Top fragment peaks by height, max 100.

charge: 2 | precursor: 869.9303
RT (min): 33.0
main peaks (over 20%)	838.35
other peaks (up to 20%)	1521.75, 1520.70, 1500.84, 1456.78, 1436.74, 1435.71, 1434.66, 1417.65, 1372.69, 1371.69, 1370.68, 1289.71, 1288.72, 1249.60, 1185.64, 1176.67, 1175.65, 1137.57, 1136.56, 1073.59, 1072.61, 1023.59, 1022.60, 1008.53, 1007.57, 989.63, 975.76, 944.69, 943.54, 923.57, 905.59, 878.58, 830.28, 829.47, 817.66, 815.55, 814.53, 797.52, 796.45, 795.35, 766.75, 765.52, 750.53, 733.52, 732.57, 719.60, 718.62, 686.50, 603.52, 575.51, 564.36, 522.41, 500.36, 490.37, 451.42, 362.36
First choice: (itraq8)-GQIEEQGELM(ox)ER (probable)
Elemental formula: C64[13C]7H119N20[15N]O27S; Share of listed intensity explained: 22%; Bond coverage: 8 of 11; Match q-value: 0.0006; Neutral mass: 1737.846 Da
Fragment ions: 564.36 -> y4, 1007.57 -> y8, 1136.56 -> y9, 362.36 -> b1, 490.37 -> b2, 603.52 -> b3, 732.57 -> b4, 989.63 -> b6, 1175.65 -> b8, 1288.72 -> b9, 1435.71 -> b10, 718.62 -> b10(2+), 733.52 -> b4 M+1, 1008.53 -> y8 M+1, 1137.57 -> y9 M+1, 1176.67 -> b8 M+1, 1289.71 -> b9 M+1, 1436.74 -> b10 M+1

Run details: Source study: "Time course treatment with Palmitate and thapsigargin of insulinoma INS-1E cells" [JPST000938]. Organism: Rattus rattus. The sample: material: INS-1E insulinoma cells; strain: INS-1E. Enzymatic digestion was performed using trypsin. Acquired on LTQ Orbitrap Velos with CID. Fragment m/z values are accurate only to about 0.5.